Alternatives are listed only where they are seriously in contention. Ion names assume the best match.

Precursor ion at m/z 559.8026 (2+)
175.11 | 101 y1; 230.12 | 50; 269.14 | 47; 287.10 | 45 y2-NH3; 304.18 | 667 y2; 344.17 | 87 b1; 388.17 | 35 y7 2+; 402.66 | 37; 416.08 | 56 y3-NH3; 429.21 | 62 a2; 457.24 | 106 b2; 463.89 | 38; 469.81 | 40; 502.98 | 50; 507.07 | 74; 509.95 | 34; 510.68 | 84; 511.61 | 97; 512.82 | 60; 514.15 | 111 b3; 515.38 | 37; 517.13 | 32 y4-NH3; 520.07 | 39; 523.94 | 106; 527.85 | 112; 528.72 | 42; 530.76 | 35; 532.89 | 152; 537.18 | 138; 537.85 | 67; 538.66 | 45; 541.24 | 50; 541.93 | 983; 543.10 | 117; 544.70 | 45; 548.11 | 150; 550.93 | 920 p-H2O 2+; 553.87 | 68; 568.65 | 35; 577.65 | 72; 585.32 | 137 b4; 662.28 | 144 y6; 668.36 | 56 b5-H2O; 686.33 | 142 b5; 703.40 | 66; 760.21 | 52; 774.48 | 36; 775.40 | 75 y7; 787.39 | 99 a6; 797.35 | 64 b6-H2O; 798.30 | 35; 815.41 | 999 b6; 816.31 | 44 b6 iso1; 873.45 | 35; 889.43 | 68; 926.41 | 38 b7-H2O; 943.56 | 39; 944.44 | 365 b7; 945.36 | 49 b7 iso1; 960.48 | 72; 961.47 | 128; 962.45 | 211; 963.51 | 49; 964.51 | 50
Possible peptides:
* [+229.1629]-NLGATEER (near certain, 99%)
Formula: C43[13C]4H80N13[15N]O17; Monoisotopic mass: 1117.5930 Da; Explained intensity: 54%; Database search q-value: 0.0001; From protein: Hepatic triacylglycerol lipase (Lipc, P07867); Protein positions: 34-41; Organism: Rattus norvegicus; Residues whose order the peaks leave open: none

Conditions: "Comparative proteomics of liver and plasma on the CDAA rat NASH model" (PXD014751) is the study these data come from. Derived from Rattus norvegicus. Digested with trypsin. Note that the data were acquired on Orbitrap Fusion Lumos with CID fragmentation. MS2 resolution: low (0.5 m/z tolerance).